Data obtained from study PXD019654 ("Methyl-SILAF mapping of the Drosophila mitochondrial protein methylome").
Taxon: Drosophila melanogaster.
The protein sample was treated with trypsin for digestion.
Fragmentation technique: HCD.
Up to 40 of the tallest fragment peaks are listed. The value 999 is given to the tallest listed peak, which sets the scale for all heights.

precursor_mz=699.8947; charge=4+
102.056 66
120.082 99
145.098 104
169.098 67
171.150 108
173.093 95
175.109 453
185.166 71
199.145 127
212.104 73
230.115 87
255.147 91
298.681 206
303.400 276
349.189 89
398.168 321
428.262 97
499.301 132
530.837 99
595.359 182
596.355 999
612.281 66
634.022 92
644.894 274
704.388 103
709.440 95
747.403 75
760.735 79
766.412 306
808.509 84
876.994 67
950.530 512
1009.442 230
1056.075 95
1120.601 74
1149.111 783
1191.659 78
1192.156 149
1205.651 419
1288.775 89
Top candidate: IRKGPAPLNLEVPTHEFPNEGLLVVG
Conf.: 90%
Theoretical neutral mass: 2795.5334 Da
Stretches of unproven order: I1-L10, P13-E16, P18-N19, L23-V24, V25-G26
Fragment matches: 1149.111 -> b21++, 950.530 -> b17++, 175.109 -> y2, 1205.651 -> b22++, 398.168 -> internal PNEG, 766.412 -> b21+++, 644.894 -> b12++, 595.359 -> b11++, 199.145 -> internal VV, 171.150 -> internal VV-CO, 704.388 -> b19+++, 530.837 -> b10++, 120.082 -> Imm-F, 1056.075 -> b19++, 634.022 -> b17+++, 1288.775 -> b12, 747.403 -> b20+++, 1120.601 -> b20++, 212.104 -> internal PN, 876.994 -> b16++, 169.098 -> internal PA, 612.281 -> internal PTHEF, 102.056 -> Imm-E